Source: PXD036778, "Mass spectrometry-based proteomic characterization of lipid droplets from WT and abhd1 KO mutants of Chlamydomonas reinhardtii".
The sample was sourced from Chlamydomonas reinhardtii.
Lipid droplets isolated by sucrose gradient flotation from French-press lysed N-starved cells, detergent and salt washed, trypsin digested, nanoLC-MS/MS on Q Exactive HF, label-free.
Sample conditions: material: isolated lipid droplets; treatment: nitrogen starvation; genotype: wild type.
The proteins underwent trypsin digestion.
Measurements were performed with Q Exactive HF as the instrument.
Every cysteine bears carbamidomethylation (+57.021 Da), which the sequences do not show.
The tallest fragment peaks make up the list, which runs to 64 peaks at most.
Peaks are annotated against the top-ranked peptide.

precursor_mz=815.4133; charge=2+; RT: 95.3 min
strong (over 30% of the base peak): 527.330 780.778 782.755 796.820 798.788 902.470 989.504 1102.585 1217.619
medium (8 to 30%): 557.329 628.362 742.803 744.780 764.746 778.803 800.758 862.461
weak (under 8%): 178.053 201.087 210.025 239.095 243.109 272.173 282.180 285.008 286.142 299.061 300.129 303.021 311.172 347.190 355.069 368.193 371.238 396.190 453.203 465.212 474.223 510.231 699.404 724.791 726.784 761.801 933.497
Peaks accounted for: 272.17 y2, 371.24 y3, 527.33 y5, 902.47 y8, 989.50 y9, 1102.59 y10, 1217.62 y11, 243.11 b3, 300.13 b4, 396.19 b5-NH3, 510.23 b6-H2O
Proposed peptide: GGQGLDISPYN[+0.9840]GVVPR, fairly confident, 95%
Modifications: deamidation on N11
Chemical formula: C71H112N20O24
Explained intensity: 40%
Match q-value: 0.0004
Measured neutral mass: 1628.812 Da
Order not shown by the fragments: G1-Q3, P9-N11, G12-V13, P15-R16